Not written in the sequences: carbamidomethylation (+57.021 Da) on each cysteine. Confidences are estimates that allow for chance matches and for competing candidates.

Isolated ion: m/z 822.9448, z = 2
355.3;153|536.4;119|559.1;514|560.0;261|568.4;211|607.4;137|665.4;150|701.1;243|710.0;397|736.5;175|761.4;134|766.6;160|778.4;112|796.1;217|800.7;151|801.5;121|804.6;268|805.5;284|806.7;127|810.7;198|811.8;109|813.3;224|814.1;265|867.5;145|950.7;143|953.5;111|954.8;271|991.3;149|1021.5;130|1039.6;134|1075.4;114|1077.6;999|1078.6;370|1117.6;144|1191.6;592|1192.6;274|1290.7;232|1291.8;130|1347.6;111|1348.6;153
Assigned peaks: 355.3 is b3; 536.4 is y5; 568.4 is b5; 607.4 is y6; 665.4 is b6; 701.1 is y13-18(2+); 710.0 is y13(2+); 736.5 is y7; 761.4 is b7-17; 766.6 is y14(2+); 778.4 is b7; 814.1 is precursor-18(2+); 867.5 is y8; 1021.5 is b9-17; 1077.6 is y10; 1078.6 is y10 iso1; 1191.6 is y11; 1192.6 is y11 iso1; 1290.7 is y12; 1291.8 is y12 iso1
Interpretation: ILQVNPLMEAFGNAK (0.99)
PTMs: none
Calculated monoisotopic mass: 1643.8705 Da
Bonds covered: 10 of 14
Organism: Magallana gigas
Measured neutral mass: 1643.875 Da
Residues the ladder does not order: F11-K15

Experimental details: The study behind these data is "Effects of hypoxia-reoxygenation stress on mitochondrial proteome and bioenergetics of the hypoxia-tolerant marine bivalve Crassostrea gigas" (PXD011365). This sample is of Magallana gigas origin. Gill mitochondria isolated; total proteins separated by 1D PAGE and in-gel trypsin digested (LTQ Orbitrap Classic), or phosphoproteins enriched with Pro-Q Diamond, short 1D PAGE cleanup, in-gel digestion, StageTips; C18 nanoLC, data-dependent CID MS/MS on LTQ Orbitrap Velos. Experimental condition: material: gill mitochondria; extract: phosphoprotein-enriched mitochondrial proteins. The peptides come from proteins digested with trypsin. Expect fragment mass errors of up to 0.5 m/z.